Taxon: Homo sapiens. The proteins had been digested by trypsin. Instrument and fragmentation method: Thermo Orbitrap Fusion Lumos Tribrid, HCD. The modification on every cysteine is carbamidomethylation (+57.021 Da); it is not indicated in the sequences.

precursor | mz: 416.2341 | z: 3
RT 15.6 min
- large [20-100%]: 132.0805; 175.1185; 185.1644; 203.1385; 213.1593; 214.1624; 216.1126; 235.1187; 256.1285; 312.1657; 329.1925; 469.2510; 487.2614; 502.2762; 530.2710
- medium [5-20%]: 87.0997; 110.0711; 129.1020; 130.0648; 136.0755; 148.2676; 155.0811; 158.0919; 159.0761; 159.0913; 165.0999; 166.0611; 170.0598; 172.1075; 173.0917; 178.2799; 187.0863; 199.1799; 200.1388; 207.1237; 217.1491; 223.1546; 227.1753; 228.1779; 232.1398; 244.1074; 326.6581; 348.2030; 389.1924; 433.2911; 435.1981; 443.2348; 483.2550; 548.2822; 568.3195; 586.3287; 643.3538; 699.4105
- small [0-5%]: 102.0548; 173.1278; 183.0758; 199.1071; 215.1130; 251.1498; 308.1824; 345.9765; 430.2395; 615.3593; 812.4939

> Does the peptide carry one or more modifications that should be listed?
No, none.

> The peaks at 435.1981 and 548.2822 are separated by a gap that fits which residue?
Peak-to-peak difference 113.0841; matches leucine or isoleucine (L/I), residue mass 113.0841.

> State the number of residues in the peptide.
It has 12 residues.

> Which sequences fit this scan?
- EAPHIIVGTPGR (prob. 99%)

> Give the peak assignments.
256.1285  int(GTP)
329.1925  y_3
530.2710  b_5-H2O
487.2614  y_5
469.2510  y_5-H2O
175.1185  y_1
312.1657  y_3-NH3
643.3538  b_6-H2O
165.0999  y_3 2+
232.1398  y_2
173.0917  a_2
586.3287  y_6
435.1981  b_4
110.0711  imm. H
348.2030  int(PHI)
699.4105  y_7
158.0919  y_1-NH3
568.3195  y_6-H2O
548.2822  b_5
215.1130  y_2-NH3
812.4939  y_8
183.0758  b_2-H2O
430.2395  y_4
102.0548  a_1

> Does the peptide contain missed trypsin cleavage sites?
No missed cleavages.